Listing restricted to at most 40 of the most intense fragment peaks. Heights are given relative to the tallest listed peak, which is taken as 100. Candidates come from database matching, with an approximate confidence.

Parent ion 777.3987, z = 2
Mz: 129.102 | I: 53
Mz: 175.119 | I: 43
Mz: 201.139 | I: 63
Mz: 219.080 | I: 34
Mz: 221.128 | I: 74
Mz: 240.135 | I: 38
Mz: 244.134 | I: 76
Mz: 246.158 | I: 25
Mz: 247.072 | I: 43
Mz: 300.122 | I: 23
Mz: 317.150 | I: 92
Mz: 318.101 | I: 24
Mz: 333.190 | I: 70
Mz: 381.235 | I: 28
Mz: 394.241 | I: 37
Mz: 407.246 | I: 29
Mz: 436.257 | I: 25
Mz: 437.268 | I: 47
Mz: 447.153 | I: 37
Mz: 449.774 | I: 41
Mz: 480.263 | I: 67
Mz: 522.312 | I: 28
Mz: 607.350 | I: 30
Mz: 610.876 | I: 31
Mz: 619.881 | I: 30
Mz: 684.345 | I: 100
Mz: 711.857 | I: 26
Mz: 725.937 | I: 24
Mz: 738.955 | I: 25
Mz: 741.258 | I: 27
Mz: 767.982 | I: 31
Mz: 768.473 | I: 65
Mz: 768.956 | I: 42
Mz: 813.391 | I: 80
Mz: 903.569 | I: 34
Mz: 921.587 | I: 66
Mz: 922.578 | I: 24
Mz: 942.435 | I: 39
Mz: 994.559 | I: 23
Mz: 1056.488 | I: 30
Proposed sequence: DMAEIEKFDKSKL
How sure: highly likely, 90%
Molecular formula: C68H112N16O23S; Mass error: +1.4 ppm; Matched intensity: 9%; Taxon: Homo sapiens; Measured neutral mass: 1552.783 Da; Order not shown by the fragments: D1-M2, A3-E4, E6-K12
Fragment ions:
Mz: 129.102 | I: 53 | ion: none
Mz: 175.119 | I: 43 | ion: none
Mz: 201.139 | I: 63 | ion: none
Mz: 219.080 | I: 34 | ion: a(2)
Mz: 221.128 | I: 74 | ion: none
Mz: 240.135 | I: 38 | ion: none
Mz: 244.134 | I: 76 | ion: none
Mz: 246.158 | I: 25 | ion: none
Mz: 247.072 | I: 43 | ion: b(2)
Mz: 300.122 | I: 23 | ion: none
Mz: 317.150 | I: 92 | ion: none
Mz: 318.101 | I: 24 | ion: none
Mz: 333.190 | I: 70 | ion: none
Mz: 381.235 | I: 28 | ion: none
Mz: 394.241 | I: 37 | ion: none
Mz: 407.246 | I: 29 | ion: none
Mz: 436.257 | I: 25 | ion: none
Mz: 437.268 | I: 47 | ion: none
Mz: 447.153 | I: 37 | ion: b(4)
Mz: 449.774 | I: 41 | ion: none
Mz: 480.263 | I: 67 | ion: none
Mz: 522.312 | I: 28 | ion: none
Mz: 607.350 | I: 30 | ion: none
Mz: 610.876 | I: 31 | ion: none
Mz: 619.881 | I: 30 | ion: none
Mz: 684.345 | I: 100 | ion: none
Mz: 711.857 | I: 26 | ion: b(12)++
Mz: 725.937 | I: 24 | ion: none
Mz: 738.955 | I: 25 | ion: none
Mz: 741.258 | I: 27 | ion: none
Mz: 767.982 | I: 31 | ion: none
Mz: 768.473 | I: 65 | ion: none
Mz: 768.956 | I: 42 | ion: none
Mz: 813.391 | I: 80 | ion: none
Mz: 903.569 | I: 34 | ion: none
Mz: 921.587 | I: 66 | ion: none
Mz: 922.578 | I: 24 | ion: none
Mz: 942.435 | I: 39 | ion: none
Mz: 994.559 | I: 23 | ion: y(8)
Mz: 1056.488 | I: 30 | ion: none

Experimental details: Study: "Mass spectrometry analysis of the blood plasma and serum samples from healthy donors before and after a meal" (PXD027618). Source organism: Homo sapiens. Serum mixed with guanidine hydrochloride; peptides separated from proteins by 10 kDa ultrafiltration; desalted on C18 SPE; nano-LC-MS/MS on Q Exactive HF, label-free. Conditions of this sample: material: blood serum; clinical group: healthy; extract: endogenous peptides (below 10 kDa ultrafiltrate, C18 desalted). The peptides were measured without protease digestion. Instrument: Q Exactive HF.